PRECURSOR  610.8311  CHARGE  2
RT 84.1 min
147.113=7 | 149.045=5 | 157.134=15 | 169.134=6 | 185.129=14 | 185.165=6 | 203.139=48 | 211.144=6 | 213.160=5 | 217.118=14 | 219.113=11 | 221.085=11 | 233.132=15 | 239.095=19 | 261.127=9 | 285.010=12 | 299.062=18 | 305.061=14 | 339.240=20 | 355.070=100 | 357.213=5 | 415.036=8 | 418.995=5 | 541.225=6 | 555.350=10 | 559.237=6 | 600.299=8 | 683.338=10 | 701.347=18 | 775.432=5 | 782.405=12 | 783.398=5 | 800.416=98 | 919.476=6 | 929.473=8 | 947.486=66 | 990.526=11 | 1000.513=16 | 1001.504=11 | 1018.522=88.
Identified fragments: {"203.139": "y2 +LA", "357.213": "b3 +KLD", "600.299": "b5 +QD", "701.347": "b6 +T", "800.416": "b7 +V", "947.486": "b8 +F", "1018.522": "b9 +A", "185.129": "y2-H2O", "683.338": "b6-H2O", "782.405": "b7-H2O", "929.473": "b8-H2O", "1000.513": "b9-H2O", "1001.504": "b9-NH3", "990.526": "a9", "219.113": "internal FA"}
Interpretation: KLDQDTVFALA
Confidence in the match: secure, 99%
Modifications: none; Elemental formula: C55H89N13O18; Mass error: +2.3 ppm; Explained intensity: 56%; Cleavages seen: 6 of 10; Order taken from the database: K1-D3, Q4-D5, L10-A11

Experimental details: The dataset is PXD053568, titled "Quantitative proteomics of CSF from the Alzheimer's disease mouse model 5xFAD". Derived from Mus musculus. The sample: material: cerebrospinal fluid. Proteins were subjected to digestion with trypsin. The instrument in this experiment was Q Exactive HF; ions were fragmented by HCD.